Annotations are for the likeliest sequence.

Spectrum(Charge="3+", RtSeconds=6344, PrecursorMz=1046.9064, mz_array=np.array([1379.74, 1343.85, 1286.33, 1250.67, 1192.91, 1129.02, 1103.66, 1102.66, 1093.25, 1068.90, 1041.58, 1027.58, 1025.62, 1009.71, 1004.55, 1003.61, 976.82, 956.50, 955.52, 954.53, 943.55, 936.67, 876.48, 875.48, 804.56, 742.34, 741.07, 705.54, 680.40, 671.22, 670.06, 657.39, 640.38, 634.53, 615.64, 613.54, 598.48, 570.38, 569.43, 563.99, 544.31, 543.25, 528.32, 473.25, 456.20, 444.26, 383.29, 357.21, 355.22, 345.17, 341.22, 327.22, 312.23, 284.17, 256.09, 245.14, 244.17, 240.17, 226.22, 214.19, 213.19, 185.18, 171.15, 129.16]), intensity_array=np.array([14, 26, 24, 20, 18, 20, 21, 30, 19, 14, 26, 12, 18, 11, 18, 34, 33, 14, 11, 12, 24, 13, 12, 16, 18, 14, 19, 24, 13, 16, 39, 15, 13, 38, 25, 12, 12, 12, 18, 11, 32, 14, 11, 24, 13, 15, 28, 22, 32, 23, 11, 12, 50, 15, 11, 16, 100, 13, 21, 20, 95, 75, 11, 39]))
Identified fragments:
  129.16 y1-H2O
  185.18 a2
  213.19 b2
  226.22 y2-H2O
  244.17 y2
  284.17 a3
  312.23 b3
  327.22 y3-H2O
  345.17 y3
  383.29 b4
  473.25 y5
  544.31 y6
  569.43 b6
  634.53 b13^2
  640.38 b7
  657.39 y7
  670.06 b14^2
  705.54 b15^2 or y21^3
  741.07 b16^2
  804.56 y8
  875.48 y9
  936.67 y19^2
  954.53 b10
  1003.61 y10
  1004.55 y10 13C
  1025.62 b11
  1068.90 b22^2
  1093.25 y22^2
  1102.66 y11
  1103.66 y11 13C
  1129.02 y23^2
  1192.91 y24^2
  1250.67 b13-NH3 or y25^2
Suggested sequence: IVVAADADKAALEAAALADEKVQAFLAGATPK
Assignment confidence: 99%
Modifications: none
Formula: C140H232N36O45
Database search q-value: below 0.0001
Neutral mass: 3137.697 Da

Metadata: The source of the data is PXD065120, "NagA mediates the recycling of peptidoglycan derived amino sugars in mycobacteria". This one is from Mycolicibacterium smegmatis. Recorded for this sample: material: whole cells; medium: Middlebrook 7H9; time: mid-exponential phase (OD600 0.8); genotype: nagA deletion mutant. Cleavage enzyme: trypsin. MS used: Orbitrap Fusion. Fragments were measured at unit resolution, so match them within 0.5 m/z.